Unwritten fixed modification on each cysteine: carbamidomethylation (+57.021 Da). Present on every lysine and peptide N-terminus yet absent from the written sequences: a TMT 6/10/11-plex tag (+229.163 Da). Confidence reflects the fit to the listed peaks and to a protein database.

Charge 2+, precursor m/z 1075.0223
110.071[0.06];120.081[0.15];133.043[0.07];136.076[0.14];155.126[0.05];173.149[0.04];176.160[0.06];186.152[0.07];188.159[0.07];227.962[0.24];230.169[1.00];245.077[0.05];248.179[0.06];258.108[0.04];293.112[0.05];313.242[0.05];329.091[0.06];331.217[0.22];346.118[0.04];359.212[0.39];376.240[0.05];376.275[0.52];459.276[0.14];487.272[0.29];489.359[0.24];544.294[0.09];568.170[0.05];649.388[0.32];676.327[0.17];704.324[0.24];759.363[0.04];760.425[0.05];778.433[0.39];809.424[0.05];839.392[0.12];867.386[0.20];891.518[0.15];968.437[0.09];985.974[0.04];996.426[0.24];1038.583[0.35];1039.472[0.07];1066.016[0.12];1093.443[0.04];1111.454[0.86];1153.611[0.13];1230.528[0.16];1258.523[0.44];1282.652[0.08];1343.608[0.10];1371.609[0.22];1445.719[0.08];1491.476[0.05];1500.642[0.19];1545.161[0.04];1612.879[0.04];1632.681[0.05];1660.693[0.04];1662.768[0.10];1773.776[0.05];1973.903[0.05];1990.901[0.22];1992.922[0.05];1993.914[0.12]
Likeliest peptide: EQGCYEDFIECLK 99%
Calculated mass: 2148.0273 Da
Mass error: +1.3 ppm
Backbone bonds with an ion: 12 of 12
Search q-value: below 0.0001
Residues the ladder does not order: none
Fragment assignments: 376.275 y1; 489.359 y2; 649.388 y3; 778.433 y4; 891.518 y5; 1038.583 y6; 1153.611 y7; 1282.652 y8; 1445.719 y9; 1662.768 y11; 359.212 b1; 487.272 b2; 544.294 b3; 704.324 b4; 867.386 b5; 996.426 b6; 1111.454 b7; 1258.523 b8; 1371.609 b9; 1500.642 b10; 1660.693 b11; 1773.776 b12; 760.425 y4-H2O; 1093.443 b7-H2O; 331.217 a1; 459.276 a2; 676.327 a4; 839.392 a5; 968.437 a6; 1230.528 a8; 1343.608 a9; 1632.681 a11; 1066.016 p-H2O²⁺; 245.077 int ED; 293.112 int YE; 346.118 int QGC; 568.170 int CYED; 120.081 imm F; 133.043 imm C(cam); 136.076 imm Y; 230.169 tag ion

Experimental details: Source organism: Drosophila melanogaster. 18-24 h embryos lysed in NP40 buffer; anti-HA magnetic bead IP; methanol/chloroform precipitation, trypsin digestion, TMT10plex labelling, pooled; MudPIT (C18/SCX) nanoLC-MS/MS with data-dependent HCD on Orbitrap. Sample conditions: material: embryos; time: 18-24 h after egg laying; extract: anti-HA immunoprecipitation; mixed conditions: BRWD3-HA IP and Oregon-R control IP, 3 replicates each. The protease here was trypsin. Mass spectrometer Orbitrap Fusion, fragmentation HCD.